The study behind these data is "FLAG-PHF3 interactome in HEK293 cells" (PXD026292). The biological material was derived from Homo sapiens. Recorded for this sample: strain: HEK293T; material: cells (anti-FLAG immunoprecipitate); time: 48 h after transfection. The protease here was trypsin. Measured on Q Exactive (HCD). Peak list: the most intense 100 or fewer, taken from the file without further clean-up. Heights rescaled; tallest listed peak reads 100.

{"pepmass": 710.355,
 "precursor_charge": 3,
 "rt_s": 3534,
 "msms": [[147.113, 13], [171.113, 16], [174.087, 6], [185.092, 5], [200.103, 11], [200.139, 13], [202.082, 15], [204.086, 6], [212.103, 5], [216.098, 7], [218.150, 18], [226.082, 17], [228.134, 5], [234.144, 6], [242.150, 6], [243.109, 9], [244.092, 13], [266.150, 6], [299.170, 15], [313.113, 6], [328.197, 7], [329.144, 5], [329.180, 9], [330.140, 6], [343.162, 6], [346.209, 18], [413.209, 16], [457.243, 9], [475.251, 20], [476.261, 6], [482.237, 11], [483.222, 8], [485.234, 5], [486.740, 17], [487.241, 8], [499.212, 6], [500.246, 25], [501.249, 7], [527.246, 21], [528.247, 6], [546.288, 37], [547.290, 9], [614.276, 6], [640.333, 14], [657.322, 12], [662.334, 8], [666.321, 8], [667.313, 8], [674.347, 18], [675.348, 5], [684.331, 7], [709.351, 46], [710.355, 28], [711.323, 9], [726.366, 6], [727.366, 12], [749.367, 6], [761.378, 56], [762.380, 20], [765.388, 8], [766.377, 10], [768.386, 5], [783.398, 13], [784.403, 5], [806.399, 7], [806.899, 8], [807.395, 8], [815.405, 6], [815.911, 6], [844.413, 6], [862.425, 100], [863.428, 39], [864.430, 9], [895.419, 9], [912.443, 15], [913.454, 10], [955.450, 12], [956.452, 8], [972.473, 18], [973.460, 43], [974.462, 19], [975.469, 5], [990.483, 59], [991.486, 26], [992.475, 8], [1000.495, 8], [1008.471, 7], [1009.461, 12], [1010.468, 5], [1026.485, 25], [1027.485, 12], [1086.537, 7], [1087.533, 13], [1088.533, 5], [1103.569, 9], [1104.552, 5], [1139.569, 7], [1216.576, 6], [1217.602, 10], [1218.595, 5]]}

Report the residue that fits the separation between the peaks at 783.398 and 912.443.
Spacing 129.045 -> glutamate (E), residue mass 129.043.

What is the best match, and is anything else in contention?
  VAQNSPSVENIQTSQAEQAK (confidence 99%)

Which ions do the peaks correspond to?
147.113 -> y1, 171.113 -> b2, 174.087 -> int(NS-CO), 185.092 -> int(SP), 200.103 -> int(AQ), 200.139 -> y2-H2O, 202.082 -> int(NS), 216.098 -> int(SQ), 218.150 -> y2, 226.082 -> int(EN-H2O), 228.134 -> int(NI), 242.150 -> int(IQ), 243.109 -> int(QN), 244.092 -> int(EN), 299.170 -> b3, 328.197 -> y3-H2O, 329.144 -> int(QAE), 329.180 -> y3-NH3, 330.140 -> int(QNS), 343.162 -> int(VEN), 346.209 -> y3, 457.243 -> y4-H2O, 475.251 -> y4, 482.237 -> b5-H2O, 483.222 -> b5-NH3, 485.234 -> int(ENIQ), 486.740 -> y9-H2O^2+, 487.241 -> y9-H2O^2+ 13C, 500.246 -> b5, 501.249 -> b5 13C, 527.246 -> int(PSVEN), 528.247 -> int(PSVEN) 13C, 546.288 -> y5, 547.290 -> y5 13C, 640.333 -> int(PSVENI), 657.322 -> y6-NH3, 666.321 -> b7-H2O, 674.347 -> y6, 675.348 -> y6 13C, 684.331 -> b7, 710.355 -> precursor^3+, 761.378 -> y7, 762.380 -> y7 13C, 765.388 -> b8-H2O, 766.377 -> b8-NH3, 783.398 -> b8, 784.403 -> b8 13C, 806.399 -> y15-H2O^2+, 806.899 -> y15-NH3^2+, 807.395 -> y15-NH3^2+ 13C, 815.405 -> y15^2+, 815.911 -> y15^2+ 13C, 844.413 -> y8-H2O, 862.425 -> y8, 863.428 -> y8 13C, 864.430 -> y8 13C2, 895.419 -> b9-NH3, 912.443 -> b9, 913.454 -> b9 13C, 972.473 -> y9-H2O, 973.460 -> y9-NH3, 974.462 -> y9-NH3 13C, 975.469 -> y9-NH3 13C2, 990.483 -> y9, 991.486 -> y9 13C, 1008.471 -> b10-H2O, 1009.461 -> b10-NH3, 1010.468 -> b10-NH3 13C, 1026.485 -> b10, 1027.485 -> b10 13C, 1086.537 -> y10-NH3, 1103.569 -> y10, 1139.569 -> b11, 1217.602 -> y11, 1218.595 -> y11 13C

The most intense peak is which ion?
m/z: 862.425 | Ion: y8 | Description: the last 8 residues (TSQAEQAK), charge 1+

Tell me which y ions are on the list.
y1, y2, y3, y4, y5, y6, y7, y8, y9, y10, y11 and y15.

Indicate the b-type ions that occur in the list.
b2, b3, b5, b7, b8, b9, b10 and b11.